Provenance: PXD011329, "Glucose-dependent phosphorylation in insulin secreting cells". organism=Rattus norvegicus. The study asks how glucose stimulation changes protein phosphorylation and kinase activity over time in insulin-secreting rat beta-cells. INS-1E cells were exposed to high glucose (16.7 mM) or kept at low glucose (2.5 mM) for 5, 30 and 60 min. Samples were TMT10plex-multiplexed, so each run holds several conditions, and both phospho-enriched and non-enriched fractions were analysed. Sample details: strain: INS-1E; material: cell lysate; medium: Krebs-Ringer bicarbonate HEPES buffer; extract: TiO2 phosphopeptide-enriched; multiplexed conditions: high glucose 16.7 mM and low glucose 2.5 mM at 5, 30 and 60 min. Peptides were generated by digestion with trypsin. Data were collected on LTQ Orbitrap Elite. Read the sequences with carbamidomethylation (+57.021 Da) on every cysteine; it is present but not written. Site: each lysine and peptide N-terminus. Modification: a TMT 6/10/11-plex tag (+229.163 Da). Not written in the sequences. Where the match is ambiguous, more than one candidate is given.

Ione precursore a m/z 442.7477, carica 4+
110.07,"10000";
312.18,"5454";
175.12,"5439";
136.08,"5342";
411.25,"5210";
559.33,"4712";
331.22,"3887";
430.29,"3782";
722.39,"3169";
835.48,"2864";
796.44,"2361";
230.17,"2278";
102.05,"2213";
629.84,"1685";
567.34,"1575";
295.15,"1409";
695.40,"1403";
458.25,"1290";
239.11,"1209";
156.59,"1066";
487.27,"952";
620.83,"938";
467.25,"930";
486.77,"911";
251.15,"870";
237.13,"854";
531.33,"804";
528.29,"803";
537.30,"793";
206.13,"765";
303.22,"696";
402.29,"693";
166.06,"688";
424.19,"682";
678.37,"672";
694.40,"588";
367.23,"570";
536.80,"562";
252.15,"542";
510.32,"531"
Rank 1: TVEYLHTQGVVHR
P(correct): 0.99
Formula: C76[13C]4H127N22[15N]O22 | Calculated monoisotopic mass: 1766.9631 Da | Bond coverage: 12 of 12 | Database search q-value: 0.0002 | Precursor neutral mass: 1766.962 Da
Peak identities:
immonium E 102.05
immonium H 110.07
immonium Y 136.08
y2^2 156.59
y1 175.12
y3^2 206.13
whole tag 230.17
internal VH 237.13
internal HT 239.11
internal LH 251.15
y2-17 295.15
a1 303.22
y2 312.18
b1 331.22
a2 402.29
y3 411.25
internal HTQG 424.19
b2 430.29
y8-18^2 458.25
y8^2 467.25
b6^2 486.77
b6^2+i 487.27
y4 510.32
b7-18^2 528.29
a3 531.33
b7^2 537.30
b3 559.33
y5 567.34
b9-18^2 620.83
b9^2 629.84
y6-17 678.37
a4 694.40
y6 695.40
b4 722.39
y7 796.44
b5 835.48